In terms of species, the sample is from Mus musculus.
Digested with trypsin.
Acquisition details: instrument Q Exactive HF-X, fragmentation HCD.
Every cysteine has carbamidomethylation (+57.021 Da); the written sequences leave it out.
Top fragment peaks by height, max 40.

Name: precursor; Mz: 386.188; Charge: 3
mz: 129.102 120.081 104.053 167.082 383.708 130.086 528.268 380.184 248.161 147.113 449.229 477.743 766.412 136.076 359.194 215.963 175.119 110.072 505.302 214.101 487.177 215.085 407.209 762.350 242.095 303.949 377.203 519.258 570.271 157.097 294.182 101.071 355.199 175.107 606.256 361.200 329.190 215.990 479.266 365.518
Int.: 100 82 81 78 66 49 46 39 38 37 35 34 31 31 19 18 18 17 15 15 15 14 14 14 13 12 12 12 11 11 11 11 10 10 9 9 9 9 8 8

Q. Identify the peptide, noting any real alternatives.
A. QMMGGFKETK (almost certain)

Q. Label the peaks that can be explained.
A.
101.071 a1
104.053 imm. M
120.081 imm. F
129.102 y1-18
130.086 y1-17
147.113 y1
242.095 b2-18
248.161 y2
355.199 y6^2
359.194 y3-18
377.203 y3
380.184 precursor-18^3
383.708 y7^2
449.229 y8^2
487.177 b5-18
505.302 y4
762.350 b7-18
766.412 y7

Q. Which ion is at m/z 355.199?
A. The ion y6^2 accounts for m/z 355.199: the last 6 residues (GFKETK), charge 2+.